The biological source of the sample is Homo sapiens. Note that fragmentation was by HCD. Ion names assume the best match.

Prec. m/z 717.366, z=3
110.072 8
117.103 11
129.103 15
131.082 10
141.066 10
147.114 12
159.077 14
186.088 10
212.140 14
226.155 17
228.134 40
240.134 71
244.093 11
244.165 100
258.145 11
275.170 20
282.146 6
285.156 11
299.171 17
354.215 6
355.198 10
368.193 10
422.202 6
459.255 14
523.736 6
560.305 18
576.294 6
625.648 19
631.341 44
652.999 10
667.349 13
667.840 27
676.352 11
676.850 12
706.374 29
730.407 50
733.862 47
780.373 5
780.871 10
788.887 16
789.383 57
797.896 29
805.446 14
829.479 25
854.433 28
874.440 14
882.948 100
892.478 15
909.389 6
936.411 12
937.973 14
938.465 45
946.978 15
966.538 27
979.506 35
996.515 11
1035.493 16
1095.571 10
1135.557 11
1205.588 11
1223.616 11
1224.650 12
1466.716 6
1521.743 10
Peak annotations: 147.114 (y1 +K) | 244.165 (y2 +P) | 459.255 (y4 +SQ) | 560.305 (y5 +T) | 631.341 (y6 +A) | 730.407 (y7 +V) | 829.479 (y8 +V) | 966.538 (y9 +H) | 1095.571 (y10 +E) | 676.352 (y12^2 +QQ) | 1466.716 (y13 +D) | 733.862 (y13^2) | 797.896 (y14^2 +Q) | 854.433 (y15^2 +L) | 882.948 (y16^2 +G) | 946.978 (y17^2 +Q) | 996.515 (y18^2 +V) | 159.077 (b2 +GT) | 258.145 (b3 +V) | 129.103 (y1-H2O) | 226.155 (y2-H2O) | 354.215 (y3-H2O) | 355.198 (y3-NH3) | 667.840 (y12-NH3^2) | 788.887 (y14-H2O^2) | 789.383 (y14-NH3^2) | 874.440 (y16-NH3^2) | 937.973 (y17-H2O^2) | 938.465 (y17-NH3^2) | 141.066 (b2-H2O) | 240.134 (b3-H2O) | 368.193 (b4-H2O) | 667.349 (b7-NH3) | 131.082 (a2) | 186.088 (QG internal) | 228.134 (VQ internal) | 244.093 (QD internal) | 285.156 (VQG internal) | 299.171 (QGL internal) | 110.072 (imm H) | 676.850 (y12^2 M+1)
Peptide call: GTVQGLQDQQEHVVATSQPK
Reliability: high
Modified residues: none; Molecular formula: C90H148N28O33; Theoretical neutral mass: 2149.0764 Da; Matched intensity: 78%; Bond coverage: 16 of 19; Order not shown by the fragments: G1-T2, S17-Q18